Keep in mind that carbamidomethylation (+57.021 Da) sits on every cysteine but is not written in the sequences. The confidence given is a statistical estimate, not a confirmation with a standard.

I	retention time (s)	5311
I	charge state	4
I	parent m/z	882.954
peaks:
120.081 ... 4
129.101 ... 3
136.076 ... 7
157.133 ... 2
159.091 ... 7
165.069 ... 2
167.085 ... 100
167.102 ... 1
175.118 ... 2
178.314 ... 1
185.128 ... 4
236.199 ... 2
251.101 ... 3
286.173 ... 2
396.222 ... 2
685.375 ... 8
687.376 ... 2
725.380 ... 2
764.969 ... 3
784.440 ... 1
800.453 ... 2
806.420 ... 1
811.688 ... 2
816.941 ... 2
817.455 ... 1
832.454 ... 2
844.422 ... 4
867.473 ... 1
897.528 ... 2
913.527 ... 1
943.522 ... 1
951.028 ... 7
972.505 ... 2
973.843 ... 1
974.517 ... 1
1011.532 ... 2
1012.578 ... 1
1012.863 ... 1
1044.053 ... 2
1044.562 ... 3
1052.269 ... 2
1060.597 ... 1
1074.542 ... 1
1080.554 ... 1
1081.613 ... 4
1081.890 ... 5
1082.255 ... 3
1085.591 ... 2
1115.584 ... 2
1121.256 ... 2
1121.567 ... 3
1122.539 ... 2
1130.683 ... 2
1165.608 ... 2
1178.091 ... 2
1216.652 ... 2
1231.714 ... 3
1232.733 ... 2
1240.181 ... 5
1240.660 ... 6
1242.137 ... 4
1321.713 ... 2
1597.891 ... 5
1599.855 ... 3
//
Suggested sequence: DYPDALITNYYLWPAVQLANFYLVPLHYR, probability 90%
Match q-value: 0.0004; Protein match: Mitochondrial inner membrane protein Mpv17 (MPV17, P39210); Observed mass: 3527.787 Da; Order not fixed by the main ion series: D1-L12, P14-V16, Q17-A19, N20-F21, P25-Y28
Fragment ions: 685.375: y5, 159.091: imm. W, 136.076: imm. Y, 951.028: y16++, 120.081: imm. F, 251.101: a2, 1044.562: y17++ M+1, 1321.713: y10, 897.528: y7, 1044.053: y17++, 175.118: y1, 1060.597: y8, 817.455: y13++, 784.440: y6

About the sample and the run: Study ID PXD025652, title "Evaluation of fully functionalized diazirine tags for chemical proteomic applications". Material from Homo sapiens was analysed. The protein sample was treated with trypsin for digestion. Measured on Orbitrap Fusion Lumos (HCD).